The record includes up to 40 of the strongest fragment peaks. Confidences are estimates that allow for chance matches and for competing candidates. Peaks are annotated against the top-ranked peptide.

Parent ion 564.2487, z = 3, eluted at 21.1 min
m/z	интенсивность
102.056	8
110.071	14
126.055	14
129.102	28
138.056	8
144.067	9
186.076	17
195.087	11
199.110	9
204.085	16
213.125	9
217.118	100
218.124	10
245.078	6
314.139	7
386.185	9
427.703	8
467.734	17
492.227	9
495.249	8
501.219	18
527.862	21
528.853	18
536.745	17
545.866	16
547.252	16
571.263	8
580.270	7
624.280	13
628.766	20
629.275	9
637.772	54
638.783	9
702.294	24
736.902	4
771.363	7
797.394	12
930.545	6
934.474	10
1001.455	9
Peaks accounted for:
mz,ion
217.118,y2
495.249,b4
624.280,b5
771.363,b6
386.185,b6(2+)
1001.455,b8
501.219,b8(2+)
536.745,b9(2+)
580.270,b10(2+)
637.772,b11(2+)
702.294,b12(2+)
102.056,y1-H2O
199.110,y2-H2O
427.703,b7-H2O(2+)
492.227,b8-H2O(2+)
571.263,b10-H2O(2+)
628.766,b11-H2O(2+)
245.078,internal-DE
110.071,immonium H
Top hit: RNSHEFTEASDEAPT
Certainty: very high
Alternatives: none in contention
Molecular formula: C69H103N21O29
Monoisotopic mass: 1689.7231 Da
Share of listed intensity explained: 57%
Cleavages seen: 9 of 14
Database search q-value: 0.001
Protein: Allergen Cr-PI (LOC103514781, A0A1S4EI64)
Protein's organism: Diaphorina citri

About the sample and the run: The biological source of the sample is Diaphorina citri. A protease was not used on the sample before the peptides were measured. Spectra were acquired on Orbitrap Fusion Lumos.